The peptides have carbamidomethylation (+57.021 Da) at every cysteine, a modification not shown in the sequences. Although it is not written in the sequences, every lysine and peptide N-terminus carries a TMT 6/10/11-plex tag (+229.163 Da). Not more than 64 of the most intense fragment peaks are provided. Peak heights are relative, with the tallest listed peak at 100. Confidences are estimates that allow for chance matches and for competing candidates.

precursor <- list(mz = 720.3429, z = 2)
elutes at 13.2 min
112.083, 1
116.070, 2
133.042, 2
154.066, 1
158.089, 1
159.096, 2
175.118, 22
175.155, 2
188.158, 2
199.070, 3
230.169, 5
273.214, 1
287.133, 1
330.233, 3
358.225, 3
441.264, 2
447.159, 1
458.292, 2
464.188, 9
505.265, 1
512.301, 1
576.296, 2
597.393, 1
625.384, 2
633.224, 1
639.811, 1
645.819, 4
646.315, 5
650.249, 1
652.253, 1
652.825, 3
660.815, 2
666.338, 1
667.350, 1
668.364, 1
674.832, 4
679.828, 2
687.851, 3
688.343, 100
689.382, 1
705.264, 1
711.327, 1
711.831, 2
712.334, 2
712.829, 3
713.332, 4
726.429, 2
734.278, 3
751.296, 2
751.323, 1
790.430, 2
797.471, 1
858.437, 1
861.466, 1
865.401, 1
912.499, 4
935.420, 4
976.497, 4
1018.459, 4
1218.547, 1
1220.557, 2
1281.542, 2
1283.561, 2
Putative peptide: QM[+15.9949]AITADCER (confidence 99%)
Modified residues: oxidation on M2
Calculated monoisotopic mass: 1438.6747 Da
Intensity explained: 77%
Bond coverage: 8 of 9
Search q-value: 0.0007
Precursor neutral mass: 1438.671 Da
Order not fixed by the main ion series: C8-E9
Annotation:
175.118 → y_1
464.188 → y_3
650.249 → y_5
751.296 → y_6
935.420 → y_8
358.225 → b_1
505.265 → b_2
576.296 → b_3
689.382 → b_4
790.430 → b_5
861.466 → b_6
976.497 → b_7
158.089 → y_1-NH3
287.133 → y_2-NH3
447.159 → y_3-NH3
633.224 → y_5-NH3
734.278 → y_6-NH3
1018.459 → y_9-CH4SO
441.264 → b_2-CH4SO
512.301 → b_3-CH4SO
625.384 → b_4-CH4SO
726.429 → b_5-CH4SO
797.471 → b_6-CH4SO
912.499 → b_7-CH4SO
330.233 → a_1
688.343 → prec-CH4SO²⁺
711.327 → prec-H2O²⁺
711.831 → prec-NH3²⁺
133.042 → imm(C(cam))
230.169 → cleaved tag
712.334 → prec-NH3²⁺ isotope
712.829 → prec-NH3²⁺ 2nd isotope
713.332 → prec-NH3²⁺ 3rd isotope

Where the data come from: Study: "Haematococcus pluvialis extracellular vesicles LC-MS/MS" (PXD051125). Experimental condition: organism: Haematococcus pluvialis; material: extracellular vesicles from culture medium; treatment: high light (350 µmol/m2/s) and sodium acetate (45 mM) stress; extract: exosome protein extraction kit, tryptic peptides; method: TMT labelling, HPLC fractionation, LC-MS/MS. The protease here was trypsin.